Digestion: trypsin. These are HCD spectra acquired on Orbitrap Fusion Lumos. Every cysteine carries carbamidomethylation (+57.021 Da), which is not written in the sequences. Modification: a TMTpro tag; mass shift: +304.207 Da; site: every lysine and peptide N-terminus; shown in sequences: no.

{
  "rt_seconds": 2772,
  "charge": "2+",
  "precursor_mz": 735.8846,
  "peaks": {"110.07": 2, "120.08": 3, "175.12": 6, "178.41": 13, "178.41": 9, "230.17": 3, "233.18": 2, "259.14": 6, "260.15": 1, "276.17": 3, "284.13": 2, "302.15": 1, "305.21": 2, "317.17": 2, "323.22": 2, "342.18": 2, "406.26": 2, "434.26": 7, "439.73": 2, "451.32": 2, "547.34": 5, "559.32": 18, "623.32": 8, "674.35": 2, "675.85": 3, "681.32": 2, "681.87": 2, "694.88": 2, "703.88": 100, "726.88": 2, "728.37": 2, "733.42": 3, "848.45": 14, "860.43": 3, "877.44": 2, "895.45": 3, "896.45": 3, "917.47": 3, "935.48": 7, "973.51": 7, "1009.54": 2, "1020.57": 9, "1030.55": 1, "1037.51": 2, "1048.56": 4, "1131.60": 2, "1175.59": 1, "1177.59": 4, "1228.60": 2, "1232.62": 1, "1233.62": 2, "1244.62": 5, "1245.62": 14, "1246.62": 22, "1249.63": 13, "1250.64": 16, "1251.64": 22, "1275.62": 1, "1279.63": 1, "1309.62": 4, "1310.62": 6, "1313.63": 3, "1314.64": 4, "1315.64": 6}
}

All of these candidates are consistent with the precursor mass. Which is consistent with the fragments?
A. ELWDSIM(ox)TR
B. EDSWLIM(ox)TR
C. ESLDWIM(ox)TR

Answer: A, ELWDSIM(ox)TR.

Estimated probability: 99%
Marked peaks: y1 = 175.12, y2 = 276.17, y5 = 623.32, y8 = 1037.51, b1 = 434.26, b2 = 547.34, b3 = 733.42, b4 = 848.45, b5 = 935.48, b6 = 1048.56, y2-NH3 = 259.14, y5-CH4SO = 559.32, y6-CH4SO = 674.35, y7-CH4SO = 860.43, y8-CH4SO = 973.51, b5-H2O = 917.47, b6-H2O = 1030.55, b7-CH4SO = 1131.60, b7-H2O = 1177.59, a1 = 406.26, a6 = 1020.57, p-CH4SO 2+ = 703.88, p-H2O 2+ = 726.88, cleaved tag = 305.21